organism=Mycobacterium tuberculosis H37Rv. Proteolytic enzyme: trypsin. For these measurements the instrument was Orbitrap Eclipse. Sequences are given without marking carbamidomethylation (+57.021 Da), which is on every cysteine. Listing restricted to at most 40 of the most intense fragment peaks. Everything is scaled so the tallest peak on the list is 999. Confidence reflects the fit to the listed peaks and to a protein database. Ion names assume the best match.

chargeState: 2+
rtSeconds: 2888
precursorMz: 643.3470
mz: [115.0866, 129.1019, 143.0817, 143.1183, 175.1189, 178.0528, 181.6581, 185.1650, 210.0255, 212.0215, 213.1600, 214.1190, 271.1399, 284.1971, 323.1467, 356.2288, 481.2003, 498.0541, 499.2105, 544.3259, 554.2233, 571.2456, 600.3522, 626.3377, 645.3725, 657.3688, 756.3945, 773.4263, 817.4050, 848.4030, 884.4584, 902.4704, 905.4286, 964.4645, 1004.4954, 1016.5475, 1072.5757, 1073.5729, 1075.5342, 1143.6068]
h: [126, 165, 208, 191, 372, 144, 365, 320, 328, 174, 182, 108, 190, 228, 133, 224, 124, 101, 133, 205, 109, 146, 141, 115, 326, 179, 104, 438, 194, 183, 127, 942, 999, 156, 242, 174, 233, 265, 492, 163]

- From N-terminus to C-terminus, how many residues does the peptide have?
  Number of residues: 13.

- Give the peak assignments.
  y(1) 175.1189; y(5) 544.3259; y(6) 645.3725; y(7) 773.4263; y(8) 902.4704; y(10) 1072.5757; y(11) 1143.6068; b(2) 143.0817; b(3) 214.1190; b(4) 271.1399; y(7)-NH3 756.3945; y(8)-H2O 884.4584; a(2) 115.0866; y(10)+i 1073.5729

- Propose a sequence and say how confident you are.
  AAAGIEQTNAALR (prob. 0.99)
Probable second peptide in the scan: VIAVGGQTVQCR/2 at m/z 644.35, with b(2) 213.1600; b(3) 284.1971; y(7) 848.4030; y(8) 905.4286; y(9) 1004.4954; y(10) 1075.5342